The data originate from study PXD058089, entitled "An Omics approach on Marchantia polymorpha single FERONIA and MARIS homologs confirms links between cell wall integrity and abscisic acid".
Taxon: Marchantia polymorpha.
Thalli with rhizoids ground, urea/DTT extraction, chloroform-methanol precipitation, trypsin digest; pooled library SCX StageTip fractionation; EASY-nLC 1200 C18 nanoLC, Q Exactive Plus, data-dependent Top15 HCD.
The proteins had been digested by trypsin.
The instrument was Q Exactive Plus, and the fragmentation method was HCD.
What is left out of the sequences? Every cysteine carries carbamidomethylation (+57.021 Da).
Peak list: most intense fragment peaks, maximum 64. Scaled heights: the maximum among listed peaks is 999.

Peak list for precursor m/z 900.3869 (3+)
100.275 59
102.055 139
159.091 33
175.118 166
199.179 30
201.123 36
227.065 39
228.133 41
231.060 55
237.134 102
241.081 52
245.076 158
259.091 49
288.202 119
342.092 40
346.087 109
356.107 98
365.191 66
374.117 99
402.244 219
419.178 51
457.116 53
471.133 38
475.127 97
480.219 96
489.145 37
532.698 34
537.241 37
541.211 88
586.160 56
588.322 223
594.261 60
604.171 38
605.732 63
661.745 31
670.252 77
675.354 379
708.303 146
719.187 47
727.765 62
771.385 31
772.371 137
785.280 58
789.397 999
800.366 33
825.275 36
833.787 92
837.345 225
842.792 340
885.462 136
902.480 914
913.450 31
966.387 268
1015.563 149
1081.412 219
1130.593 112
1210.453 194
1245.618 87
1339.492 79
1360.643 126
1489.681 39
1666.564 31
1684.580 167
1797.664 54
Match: VHGADGGNEEDEEDDDIINSWNLR
Conf.: 98%
PTMs: none | Formula: C110H163N33O47 | Intensity explained: 94% | Bonds covered: 21 of 23 | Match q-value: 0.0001 | Observed mass: 2698.139 Da | Residues whose order the peaks leave open: V1-H2, G3-A4
Marked peaks: y1 (175.118), y2 (288.202), y3 (402.244), y4 (588.322), y5 (675.354), y6 (789.397), y7 (902.480), y8 (1015.563), y9 (1130.593), y10 (1245.618), y11 (1360.643), y12 (1489.681), b2 (237.134), b4 (365.191), b5 (480.219), b6 (537.241), b7 (594.261), b8 (708.303), b9 (837.345), b9 2+ (419.178), b10 (966.387), b11 (1081.412), b11 2+ (541.211), b12 (1210.453), b12 2+ (605.732), b13 (1339.492), b13 2+ (670.252), b14 2+ (727.765), b15 2+ (785.280), b16 (1684.580), b16 2+ (842.792), b17 (1797.664), y6-H2O (771.385), y6-NH3 (772.371), y7-NH3 (885.462), b11-NH3 2+ (532.698), b13-NH3 2+ (661.745), b16-H2O (1666.564), b16-H2O 2+ (833.787), internal ED-H2O (227.065), internal IN (228.133), internal DD (231.060), internal EE-H2O (241.081), internal ED (245.076), internal EE (259.091), internal DDD (346.087), internal EED-H2O (356.107), internal EED (374.117), internal EDDD (475.127), internal DEED (489.145), imm(E) (102.055), imm(W) (159.091)